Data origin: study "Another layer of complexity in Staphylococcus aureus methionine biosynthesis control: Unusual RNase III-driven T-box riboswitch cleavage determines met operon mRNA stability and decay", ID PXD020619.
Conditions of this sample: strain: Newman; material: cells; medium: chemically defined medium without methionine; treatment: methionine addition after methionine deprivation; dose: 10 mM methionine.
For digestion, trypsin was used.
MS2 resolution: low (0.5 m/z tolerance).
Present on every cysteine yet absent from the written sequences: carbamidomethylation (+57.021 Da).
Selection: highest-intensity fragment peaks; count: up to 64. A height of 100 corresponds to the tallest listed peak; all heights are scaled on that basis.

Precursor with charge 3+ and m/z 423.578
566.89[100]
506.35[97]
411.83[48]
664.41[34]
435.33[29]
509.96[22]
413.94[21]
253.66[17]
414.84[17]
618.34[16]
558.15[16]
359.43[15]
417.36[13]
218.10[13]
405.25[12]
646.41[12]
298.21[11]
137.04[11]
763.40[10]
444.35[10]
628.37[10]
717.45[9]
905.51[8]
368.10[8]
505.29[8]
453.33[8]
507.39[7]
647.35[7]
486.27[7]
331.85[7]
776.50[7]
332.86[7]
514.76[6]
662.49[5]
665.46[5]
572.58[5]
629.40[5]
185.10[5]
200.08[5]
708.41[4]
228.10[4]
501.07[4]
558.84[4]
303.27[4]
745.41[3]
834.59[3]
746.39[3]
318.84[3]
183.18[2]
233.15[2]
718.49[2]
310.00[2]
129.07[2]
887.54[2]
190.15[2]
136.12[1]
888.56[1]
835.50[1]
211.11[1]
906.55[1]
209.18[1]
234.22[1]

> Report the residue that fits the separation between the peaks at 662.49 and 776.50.
Taking the difference yields 114.01, in agreement with asparagine (N), residue mass 114.04.

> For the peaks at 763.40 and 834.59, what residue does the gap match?
The residue mass of alanine (A) is 71.04, which matches the gap of 71.19.

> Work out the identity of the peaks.
185.10: y1
298.21: y2
435.33: y3
218.10: y3^2
506.35: y4
253.66: y4^2
303.27: y5^2
662.49: y6
331.85: y6^2
776.50: y7
905.51: y8
453.33: y8^2
509.96: y9^2
566.89: y10^2
664.41: b6
763.40: b7
834.59: b8
486.27: b9^2
444.35: y8-H2O^2
233.15: b2-H2O
646.41: b6-H2O
745.41: b7-H2O
507.39: y4 isotope
665.46: b6 isotope
835.50: b8 isotope
906.55: y8 isotope

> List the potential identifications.
K(+8)NIENGVAHIR(+10)
Assignment confidence: 0.99

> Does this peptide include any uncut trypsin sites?
Zero.